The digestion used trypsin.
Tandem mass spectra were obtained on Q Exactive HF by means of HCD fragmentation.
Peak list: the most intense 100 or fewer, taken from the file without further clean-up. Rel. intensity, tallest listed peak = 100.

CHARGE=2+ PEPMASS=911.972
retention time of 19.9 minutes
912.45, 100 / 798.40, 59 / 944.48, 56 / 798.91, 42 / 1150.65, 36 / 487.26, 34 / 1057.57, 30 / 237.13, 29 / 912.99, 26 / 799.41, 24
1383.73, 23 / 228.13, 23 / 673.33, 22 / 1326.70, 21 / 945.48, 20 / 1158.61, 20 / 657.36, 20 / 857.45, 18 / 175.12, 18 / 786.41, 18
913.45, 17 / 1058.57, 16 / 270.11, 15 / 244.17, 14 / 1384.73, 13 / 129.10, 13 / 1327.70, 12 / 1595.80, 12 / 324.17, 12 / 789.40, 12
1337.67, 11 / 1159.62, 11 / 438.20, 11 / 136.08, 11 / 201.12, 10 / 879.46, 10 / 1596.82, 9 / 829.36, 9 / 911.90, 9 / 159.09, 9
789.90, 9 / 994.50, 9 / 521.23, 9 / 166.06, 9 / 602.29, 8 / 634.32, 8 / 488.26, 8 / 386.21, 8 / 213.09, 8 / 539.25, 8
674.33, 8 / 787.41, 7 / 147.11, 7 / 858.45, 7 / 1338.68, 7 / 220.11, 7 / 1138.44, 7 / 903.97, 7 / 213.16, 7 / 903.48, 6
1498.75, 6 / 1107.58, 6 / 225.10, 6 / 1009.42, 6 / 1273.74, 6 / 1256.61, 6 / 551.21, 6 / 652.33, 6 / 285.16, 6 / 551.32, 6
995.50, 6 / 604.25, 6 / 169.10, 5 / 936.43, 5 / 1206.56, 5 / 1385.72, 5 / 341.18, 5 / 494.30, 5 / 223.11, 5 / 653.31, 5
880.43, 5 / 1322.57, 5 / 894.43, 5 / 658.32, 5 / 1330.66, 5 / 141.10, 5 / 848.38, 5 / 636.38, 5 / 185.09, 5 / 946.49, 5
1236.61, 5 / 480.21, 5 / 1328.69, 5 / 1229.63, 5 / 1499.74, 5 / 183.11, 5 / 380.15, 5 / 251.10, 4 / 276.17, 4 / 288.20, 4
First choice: INPDGPATLSAIADTGPGR
How sure: high
Molecular formula: C77H127N23O28 | Matched intensity: 53% | Precursor neutral mass: 1821.929 Da
Ion assignments: 141.10 is int PA-CO, 169.10 is int PA, 175.12 is y1, 183.11 is int LS-H2O, 185.09 is int PD-CO, 201.12 is int LS, 213.09 is int PD, 228.13 is b2, 270.11 is int PDG, 386.21 is y4, 438.20 is int PDGPA, 480.21 is b5-NH3, 487.26 is y5, 488.26 is y5 13C, 539.25 is int PDGPAT, 602.29 is y6, 673.33 is y7, 674.33 is y7 13C, 786.41 is y8, 787.41 is y8 13C, 789.40 is y17-H2O++, 789.90 is y17-H2O++ 13C, 798.40 is y17++, 798.91 is y17++ 13C, 799.41 is y17++ 13C2, 857.45 is y9, 858.45 is y9 13C, 879.46 is b9, 944.48 is y10, 945.48 is y10 13C, 946.49 is y10 13C2, 1057.57 is y11, 1058.57 is y11 13C, 1158.61 is y12, 1326.70 is y14, 1327.70 is y14 13C, 1383.73 is y15, 1384.73 is y15 13C, 1385.72 is y15 13C2, 1498.75 is y16, 1499.74 is y16 13C, 1595.80 is y17